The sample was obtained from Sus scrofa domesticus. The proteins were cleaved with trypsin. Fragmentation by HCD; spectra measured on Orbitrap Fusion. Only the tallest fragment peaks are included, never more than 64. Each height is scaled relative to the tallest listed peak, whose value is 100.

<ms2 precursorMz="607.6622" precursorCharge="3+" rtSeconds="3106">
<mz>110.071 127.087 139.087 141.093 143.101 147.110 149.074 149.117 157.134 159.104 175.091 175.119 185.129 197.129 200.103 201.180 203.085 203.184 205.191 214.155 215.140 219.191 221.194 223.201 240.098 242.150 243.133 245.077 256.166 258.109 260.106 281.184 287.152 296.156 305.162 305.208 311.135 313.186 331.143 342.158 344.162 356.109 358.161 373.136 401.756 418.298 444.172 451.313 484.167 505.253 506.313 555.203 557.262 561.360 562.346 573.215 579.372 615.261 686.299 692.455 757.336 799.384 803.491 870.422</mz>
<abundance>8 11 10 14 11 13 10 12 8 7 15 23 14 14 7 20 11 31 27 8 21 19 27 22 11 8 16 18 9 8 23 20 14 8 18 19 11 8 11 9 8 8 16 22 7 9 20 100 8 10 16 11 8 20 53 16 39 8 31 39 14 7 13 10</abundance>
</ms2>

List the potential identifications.
IEDEQALAMQLQK[iTRAQ8plex]
P(correct): 99%

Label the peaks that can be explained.
215.140 a2; 243.133 b2; 256.166 int ALA; 313.186 int QAL; 331.143 int AMQ; 358.161 b3; 373.136 int DEQ; 444.172 int DEQA; 451.313 y1; 562.346 y2-NH3; 579.372 y2; 615.261 b5; 686.299 b6; 692.455 y3; 799.384 b7; 803.491 y4-NH3; 870.422 b8

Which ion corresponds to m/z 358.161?
At m/z 358.161: b3, corresponding to the first 3 residues (IED), charge 1+.

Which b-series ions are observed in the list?
b2, b3, b5, b6, b7 and b8.

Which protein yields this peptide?
Myosin-4 (MYH4, Q9TV62), residues 1096 to 1108; the same sequence is also encoded elsewhere (other genes: 12).

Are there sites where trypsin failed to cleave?
There are none.